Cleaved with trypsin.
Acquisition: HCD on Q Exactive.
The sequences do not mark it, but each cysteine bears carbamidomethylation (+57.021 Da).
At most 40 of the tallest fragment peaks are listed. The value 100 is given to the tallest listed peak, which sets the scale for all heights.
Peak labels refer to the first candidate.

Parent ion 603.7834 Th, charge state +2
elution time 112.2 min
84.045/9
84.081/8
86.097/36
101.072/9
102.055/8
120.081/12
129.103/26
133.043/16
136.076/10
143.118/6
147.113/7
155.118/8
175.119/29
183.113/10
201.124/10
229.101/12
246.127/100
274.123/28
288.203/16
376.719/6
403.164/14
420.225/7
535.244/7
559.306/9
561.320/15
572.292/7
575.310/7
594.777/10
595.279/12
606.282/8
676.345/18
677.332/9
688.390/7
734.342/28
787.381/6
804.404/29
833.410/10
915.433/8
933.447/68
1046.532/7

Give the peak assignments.
175.119 (y(1)), 288.203 (y(2)), 561.320 (y(4)), 676.345 (y(5)), 804.404 (y(6)), 933.447 (y(7)), 1046.532 (y(8)), 274.123 (b(2)), 403.164 (b(3)), 787.381 (y(6)-NH3), 915.433 (y(7)-H2O), 133.043 (a(1)), 246.127 (a(2)), 594.777 (p-H2O++), 84.045 (E-H2O immonium), 86.097 (L/I immonium), 101.072 (Q immonium), 102.055 (E immonium), 595.279 (p-H2O++ iso1)

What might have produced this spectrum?
#1 CLEQDCLLR (confident, 99%)

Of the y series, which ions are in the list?
y1, y2, y4, y5, y6, y7 and y8.

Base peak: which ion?
m/z 246.127 is labelled a(2), which refers to the first 2 residues (CL), charge 1+, minus CO.

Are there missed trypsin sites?
None present.